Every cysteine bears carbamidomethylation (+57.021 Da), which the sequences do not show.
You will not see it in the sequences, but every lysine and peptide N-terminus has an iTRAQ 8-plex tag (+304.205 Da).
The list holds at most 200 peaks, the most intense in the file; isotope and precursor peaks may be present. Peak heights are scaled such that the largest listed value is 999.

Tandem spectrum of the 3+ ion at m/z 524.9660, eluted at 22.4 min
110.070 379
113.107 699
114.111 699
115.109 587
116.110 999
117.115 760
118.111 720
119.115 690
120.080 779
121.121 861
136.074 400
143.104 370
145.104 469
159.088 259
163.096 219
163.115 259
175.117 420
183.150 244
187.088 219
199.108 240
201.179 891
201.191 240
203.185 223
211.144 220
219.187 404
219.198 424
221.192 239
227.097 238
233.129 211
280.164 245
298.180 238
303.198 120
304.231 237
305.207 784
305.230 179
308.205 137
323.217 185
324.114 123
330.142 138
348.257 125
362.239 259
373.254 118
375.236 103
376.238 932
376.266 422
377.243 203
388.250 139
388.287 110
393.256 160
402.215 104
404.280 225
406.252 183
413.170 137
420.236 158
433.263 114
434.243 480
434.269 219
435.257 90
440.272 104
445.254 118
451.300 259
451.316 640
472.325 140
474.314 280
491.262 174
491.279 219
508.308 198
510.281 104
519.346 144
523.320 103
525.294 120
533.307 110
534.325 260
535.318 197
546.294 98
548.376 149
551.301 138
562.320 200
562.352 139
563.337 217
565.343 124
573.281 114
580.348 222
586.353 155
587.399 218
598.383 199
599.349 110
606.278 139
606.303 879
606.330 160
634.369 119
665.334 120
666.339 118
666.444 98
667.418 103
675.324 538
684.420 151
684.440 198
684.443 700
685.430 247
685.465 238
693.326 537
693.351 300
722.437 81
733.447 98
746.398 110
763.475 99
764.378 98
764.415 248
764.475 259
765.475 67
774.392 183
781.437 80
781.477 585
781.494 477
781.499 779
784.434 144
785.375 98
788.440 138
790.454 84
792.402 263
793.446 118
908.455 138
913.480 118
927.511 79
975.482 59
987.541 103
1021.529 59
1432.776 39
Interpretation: EGDSVPPISLVR (99%)
Elemental formula: C62[13C]7H117N18[15N]O22
Theoretical neutral mass: 1571.8826 Da
Intensity explained: 37%
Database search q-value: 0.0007
Source protein: Uncharacterized protein (Ahy_B03g062802, A0A444ZVR5)
Residues: 1143-1154
Species: Arachis hypogaea
Precursor neutral mass: 1571.876 Da
Order not fixed by the main ion series: S9-V11
Labelled peaks:
m/z 113.107: reporter
m/z 114.111: reporter
m/z 115.109: reporter
m/z 116.110: reporter
m/z 117.115: reporter
m/z 118.111: reporter
m/z 119.115: reporter
m/z 121.121: reporter
m/z 175.117: y(1)
m/z 280.164: internal PIS-H2O
m/z 298.180: internal PIS
m/z 406.252: a(1)
m/z 434.243: b(1)
m/z 474.314: y(4)
m/z 491.279: b(2)
m/z 508.308: internal PPISL
m/z 533.307: y(10)-NH3++
m/z 587.399: y(5)
m/z 606.303: b(3)
m/z 665.334: a(4)
m/z 666.444: y(6)-H2O
m/z 667.418: y(6)-NH3
m/z 675.324: b(4)-H2O
m/z 684.440: y(6)
m/z 693.326: b(4)
m/z 763.475: y(7)-H2O
m/z 764.415: a(5)
m/z 764.475: y(7)-NH3
m/z 765.475: y(7)-NH3 isotope
m/z 774.392: b(5)-H2O
m/z 781.494: y(7)
m/z 792.402: b(5)

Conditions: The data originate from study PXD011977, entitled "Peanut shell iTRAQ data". Sample from Arachis hypogaea. Sample conditions: run type: fraction series; material: shell; extract: high-pH reversed-phase peptide fraction; itraq channels: mixed treatment conditions. For digestion, trypsin was used. The measurements were made on TripleTOF 5600.